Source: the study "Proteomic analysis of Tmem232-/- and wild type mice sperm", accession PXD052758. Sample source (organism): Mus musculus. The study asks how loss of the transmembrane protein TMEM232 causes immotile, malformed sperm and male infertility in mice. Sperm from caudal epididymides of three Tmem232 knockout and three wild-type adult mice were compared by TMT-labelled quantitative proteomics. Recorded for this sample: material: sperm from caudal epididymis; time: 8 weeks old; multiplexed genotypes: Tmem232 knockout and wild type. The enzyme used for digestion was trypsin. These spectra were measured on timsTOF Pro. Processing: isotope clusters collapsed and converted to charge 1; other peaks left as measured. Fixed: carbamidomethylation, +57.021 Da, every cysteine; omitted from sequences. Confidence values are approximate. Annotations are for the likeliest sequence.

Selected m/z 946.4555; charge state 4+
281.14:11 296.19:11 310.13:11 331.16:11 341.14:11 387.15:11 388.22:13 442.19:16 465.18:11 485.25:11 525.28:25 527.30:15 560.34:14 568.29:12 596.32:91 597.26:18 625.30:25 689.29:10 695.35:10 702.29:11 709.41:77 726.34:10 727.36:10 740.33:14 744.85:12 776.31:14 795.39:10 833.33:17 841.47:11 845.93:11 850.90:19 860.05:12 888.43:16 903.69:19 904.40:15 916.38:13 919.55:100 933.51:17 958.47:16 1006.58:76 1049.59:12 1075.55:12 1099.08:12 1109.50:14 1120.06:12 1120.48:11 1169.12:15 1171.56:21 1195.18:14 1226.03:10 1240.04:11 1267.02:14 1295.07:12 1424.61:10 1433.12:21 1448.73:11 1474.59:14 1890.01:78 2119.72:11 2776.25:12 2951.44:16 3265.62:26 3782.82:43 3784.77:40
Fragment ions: y5 525.28; y6 +A 596.32; y7 +L 709.41; y9 +PI 919.55; y10 +S 1006.58; y11++ +L 560.34; y29 3265.62; b4 387.15; b8 833.33; b13 1474.59; b15++ +IL 850.90; b19++ 1109.50
Leading candidate: GDVDMSEVEHFMPILMEKEEEGMLSPILAHGGVR (90%)
Calculated monoisotopic mass: 3781.7824 Da; Mass error: +2.8 ppm; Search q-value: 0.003; Protein: AP-1 complex subunit mu-1 (Ap1m1, P35585); Residues: 23-56; Precursor neutral mass: 3781.793 Da; Residues whose order the peaks leave open: G1-D4, S6-V8, E9-P13, M16-E19, E20-M23, P26-I27, H30-R34